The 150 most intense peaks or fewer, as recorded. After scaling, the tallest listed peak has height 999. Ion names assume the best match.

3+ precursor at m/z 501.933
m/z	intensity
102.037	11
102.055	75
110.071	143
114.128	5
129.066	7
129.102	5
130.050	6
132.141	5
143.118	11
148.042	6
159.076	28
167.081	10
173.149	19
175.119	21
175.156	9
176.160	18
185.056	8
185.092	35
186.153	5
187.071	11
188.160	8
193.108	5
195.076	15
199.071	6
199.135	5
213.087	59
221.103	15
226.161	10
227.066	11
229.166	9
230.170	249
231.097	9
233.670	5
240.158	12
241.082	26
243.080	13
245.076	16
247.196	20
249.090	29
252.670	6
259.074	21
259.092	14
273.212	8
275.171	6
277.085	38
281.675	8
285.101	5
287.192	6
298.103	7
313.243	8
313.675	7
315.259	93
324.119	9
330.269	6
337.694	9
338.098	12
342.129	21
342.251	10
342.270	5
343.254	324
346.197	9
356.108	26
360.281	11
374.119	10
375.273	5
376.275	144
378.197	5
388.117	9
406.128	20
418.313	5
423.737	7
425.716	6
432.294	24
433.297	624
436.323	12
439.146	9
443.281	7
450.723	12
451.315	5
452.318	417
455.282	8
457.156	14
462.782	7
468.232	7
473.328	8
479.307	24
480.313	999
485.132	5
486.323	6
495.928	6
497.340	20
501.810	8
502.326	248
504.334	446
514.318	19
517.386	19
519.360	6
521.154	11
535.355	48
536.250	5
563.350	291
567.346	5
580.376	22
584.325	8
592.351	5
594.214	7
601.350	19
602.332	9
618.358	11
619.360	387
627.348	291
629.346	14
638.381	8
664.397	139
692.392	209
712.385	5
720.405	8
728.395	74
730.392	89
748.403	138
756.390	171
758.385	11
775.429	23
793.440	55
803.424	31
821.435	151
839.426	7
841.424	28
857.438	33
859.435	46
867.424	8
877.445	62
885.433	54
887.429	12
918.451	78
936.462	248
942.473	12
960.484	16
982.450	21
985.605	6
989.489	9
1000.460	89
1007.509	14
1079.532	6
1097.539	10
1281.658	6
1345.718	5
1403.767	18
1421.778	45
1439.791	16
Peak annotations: 102.055 immonium E | 110.071 immonium H | 129.066 AG internal | 159.076 DA-CO internal | 187.071 DA internal | 227.066 ED-H2O internal | 230.170 cleaved tag | 231.097 EE-CO internal | 241.082 EE-H2O internal | 245.076 ED internal | 249.090 M(+15.99)E-CO internal | 252.670 y3++ | 259.074 M(+15.99)E-H2O internal | 259.092 EE internal | 277.085 M(+15.99)E internal | 285.101 HM(+15.99) internal | 315.259 a1+ | 343.254 b1+ | 356.108 EED-H2O internal | 374.119 EED internal | 376.275 y1+ | 388.117 M(+15.99)EE-H2O internal | 406.128 M(+15.99)EE internal | 433.297 y2+ | 452.318 a2+ | 480.313 b2+ | 486.323 y3-H2O+ | 495.928 prec-H2O+++ | 504.334 y3+ | 521.154 M(+15.99)EED internal | 536.250 b7++ | 563.350 b3-CH4SO+ | 601.350 y4-H2O+ | 602.332 y4-NH3+ | 619.360 y4+ | 627.348 b3+ | 692.392 b4-CH4SO+ | 728.395 a4+ | 730.392 y5-H2O+ | 748.403 y5+ | 756.390 b4+ | 821.435 b5-CH4SO+ | 857.438 a5+ | 859.435 y6-H2O+ | 867.424 b5-H2O+ | 877.445 y6+ | 885.433 b5+ | 936.462 b6-CH4SO+ | 960.484 y7-CH4SO+ | 982.450 b6-H2O+ | 1000.460 b6+ | 1097.539 y8-CH4SO+
Candidate sequences:
- (+229.16)-LHM(+15.99)EEDAGK(+229.16) | near certain, 99%
Mods: a TMT 6/10/11-plex tag on the N-terminus, oxidation on M3 and a TMT 6/10/11-plex tag on K9
Formula: C58[13C]8H108N14[15N]2O21S
Bond coverage: 8 of 8
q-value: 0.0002
Measured neutral mass: 1502.777 Da
Order not shown by the fragments: none

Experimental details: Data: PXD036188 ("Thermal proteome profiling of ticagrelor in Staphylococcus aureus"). The sample material stems from Staphylococcus aureus. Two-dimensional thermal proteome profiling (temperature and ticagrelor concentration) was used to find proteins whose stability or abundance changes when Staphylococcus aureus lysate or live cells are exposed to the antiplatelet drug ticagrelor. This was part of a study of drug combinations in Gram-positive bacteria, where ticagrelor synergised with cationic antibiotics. Sample details: tmt mix: ticagrelor doses and temperatures (2D thermal proteome profiling). Peptides were generated by digestion with trypsin. Tandem mass spectra were obtained on Q Exactive.